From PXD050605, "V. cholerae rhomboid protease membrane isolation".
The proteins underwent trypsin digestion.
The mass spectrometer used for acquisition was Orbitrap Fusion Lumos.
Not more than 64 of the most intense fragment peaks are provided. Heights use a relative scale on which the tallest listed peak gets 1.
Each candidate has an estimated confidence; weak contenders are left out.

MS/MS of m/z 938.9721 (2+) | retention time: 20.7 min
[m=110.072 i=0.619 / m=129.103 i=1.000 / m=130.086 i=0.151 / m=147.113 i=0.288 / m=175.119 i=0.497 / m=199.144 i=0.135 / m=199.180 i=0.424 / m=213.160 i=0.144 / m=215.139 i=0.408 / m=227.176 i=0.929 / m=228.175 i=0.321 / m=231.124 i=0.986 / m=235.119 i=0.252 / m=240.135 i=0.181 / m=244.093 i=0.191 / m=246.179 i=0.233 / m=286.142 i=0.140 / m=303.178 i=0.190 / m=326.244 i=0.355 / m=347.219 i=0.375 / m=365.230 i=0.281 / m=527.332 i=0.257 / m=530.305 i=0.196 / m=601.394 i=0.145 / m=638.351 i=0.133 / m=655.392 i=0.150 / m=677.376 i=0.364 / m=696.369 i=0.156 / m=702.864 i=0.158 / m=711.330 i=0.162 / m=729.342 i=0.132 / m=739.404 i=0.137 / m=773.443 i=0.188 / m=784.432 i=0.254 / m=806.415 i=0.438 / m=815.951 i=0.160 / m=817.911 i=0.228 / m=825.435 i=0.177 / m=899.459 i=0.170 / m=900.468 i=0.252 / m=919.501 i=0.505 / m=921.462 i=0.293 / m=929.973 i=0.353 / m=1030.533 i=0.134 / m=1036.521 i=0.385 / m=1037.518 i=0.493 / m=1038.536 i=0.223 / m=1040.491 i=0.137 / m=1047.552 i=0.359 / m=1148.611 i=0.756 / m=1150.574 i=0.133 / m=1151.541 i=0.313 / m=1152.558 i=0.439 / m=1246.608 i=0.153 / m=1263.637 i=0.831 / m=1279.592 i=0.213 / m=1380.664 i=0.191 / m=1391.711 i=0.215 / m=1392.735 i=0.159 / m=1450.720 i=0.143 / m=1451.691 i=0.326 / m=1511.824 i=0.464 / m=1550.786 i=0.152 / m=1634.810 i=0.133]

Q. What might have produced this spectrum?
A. ELGGEKDTQLEFNLGAR (0.99)

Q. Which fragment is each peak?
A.
mz,ion
175.119,y(1)+
215.139,a(2)+
244.093,int. GGE
303.178,y(3)+
530.305,y(5)+
677.376,y(6)+
696.369,y(12)++
711.330,b(7)-H2O+
729.342,b(7)+
806.415,y(7)+
817.911,y(15)++
919.501,y(8)+
929.973,p-H2O++
1030.533,y(9)-NH3+
1047.552,y(9)+
1148.611,y(10)+
1246.608,y(11)-NH3+
1263.637,y(11)+
1634.810,y(15)+
Likely co-fragmented peptide: ILVVADINHDEQPALAR (2+), giving b(2)+ 227.176, b(3)+ 326.244, y(5)+ 527.332, y(6)+ 655.392, y(7)+ 784.432, y(8)+ 899.459, y(9)+ 1036.521